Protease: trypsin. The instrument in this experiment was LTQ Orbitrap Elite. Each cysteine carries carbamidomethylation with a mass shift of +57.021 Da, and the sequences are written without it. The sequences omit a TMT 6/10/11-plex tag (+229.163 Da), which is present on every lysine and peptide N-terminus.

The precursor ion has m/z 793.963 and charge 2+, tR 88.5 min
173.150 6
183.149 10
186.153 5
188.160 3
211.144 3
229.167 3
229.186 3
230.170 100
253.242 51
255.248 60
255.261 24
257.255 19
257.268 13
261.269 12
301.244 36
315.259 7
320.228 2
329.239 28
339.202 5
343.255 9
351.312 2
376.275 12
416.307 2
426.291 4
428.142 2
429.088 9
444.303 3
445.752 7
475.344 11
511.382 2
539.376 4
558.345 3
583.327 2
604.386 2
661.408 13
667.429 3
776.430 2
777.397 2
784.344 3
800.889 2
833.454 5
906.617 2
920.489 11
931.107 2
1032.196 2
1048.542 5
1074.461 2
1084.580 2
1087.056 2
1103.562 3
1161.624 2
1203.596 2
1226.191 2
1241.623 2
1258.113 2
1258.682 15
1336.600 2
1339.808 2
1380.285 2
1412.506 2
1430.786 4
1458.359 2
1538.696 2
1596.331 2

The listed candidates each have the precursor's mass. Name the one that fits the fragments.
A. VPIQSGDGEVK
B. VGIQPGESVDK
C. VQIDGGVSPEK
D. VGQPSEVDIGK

A

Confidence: 99%
Fragment assignments: 376.275 [y1], 475.344 [y2], 604.386 [y3], 661.408 [y4], 776.430 [y5], 833.454 [y6], 920.489 [y7], 1048.542 [y8], 1161.624 [y9], 1258.682 [y10], 329.239 [b1], 426.291 [b2], 539.376 [b3], 667.429 [b4], 301.244 [a1], 511.382 [a3], 339.202 [PIQ internal], 230.170 [intact tag]